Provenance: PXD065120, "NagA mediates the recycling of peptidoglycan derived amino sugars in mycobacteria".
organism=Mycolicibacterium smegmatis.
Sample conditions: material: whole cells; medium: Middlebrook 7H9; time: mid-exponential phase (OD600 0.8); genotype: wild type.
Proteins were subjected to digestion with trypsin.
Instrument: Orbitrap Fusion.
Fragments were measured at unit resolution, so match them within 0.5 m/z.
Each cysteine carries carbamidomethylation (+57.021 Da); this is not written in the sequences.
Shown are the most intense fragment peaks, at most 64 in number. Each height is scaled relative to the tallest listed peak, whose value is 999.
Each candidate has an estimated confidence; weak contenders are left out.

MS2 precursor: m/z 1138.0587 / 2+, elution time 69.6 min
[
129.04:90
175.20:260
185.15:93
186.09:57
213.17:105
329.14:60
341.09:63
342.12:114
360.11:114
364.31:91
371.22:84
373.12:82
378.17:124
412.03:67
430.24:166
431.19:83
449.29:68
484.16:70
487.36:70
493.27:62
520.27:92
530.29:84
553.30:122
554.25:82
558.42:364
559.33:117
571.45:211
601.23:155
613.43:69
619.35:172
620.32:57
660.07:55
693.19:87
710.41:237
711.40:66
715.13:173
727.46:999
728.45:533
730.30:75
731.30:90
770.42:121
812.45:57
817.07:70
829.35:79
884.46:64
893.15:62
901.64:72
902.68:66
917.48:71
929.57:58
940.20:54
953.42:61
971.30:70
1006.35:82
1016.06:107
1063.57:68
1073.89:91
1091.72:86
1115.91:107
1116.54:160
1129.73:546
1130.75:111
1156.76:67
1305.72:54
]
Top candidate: ETFAVAVESNAWQDPAEVRR [confident, 98%]
Precursor mass error: -0.0 ppm | Intensity explained: 51% | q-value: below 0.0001 | Organism: Mycolicibacterium smegmatis | Measured neutral mass: 2274.103 Da | Order not shown by the fragments: T2-F3, V5-A6, V7-E8, S9-A11, Q13-D14, P15-A16, V18-R19
Marked peaks: 175.20 (y1), 213.17 (b2-H2O), 360.11 (b3-H2O), 378.17 (b3), 430.24 (y3), 449.29 (b4), 520.27 (a5), 530.29 (b5-H2O), 559.33 (y4), 601.23 (b6-H2O), 613.43 (y5-NH3), 619.35 (b6), 620.32 (b6 iso1), 710.41 (y6-NH3), 711.40 (y6-NH3 iso1), 715.13 (y12++), 727.46 (y6), 728.45 (y6 iso1), 770.42 (y13-H2O++), 829.35 (b8-H2O), 917.48 (b9-NH3), 953.42 (y8-NH3), 1073.89 (y19++), 1156.76 (y9), 1305.72 (b12)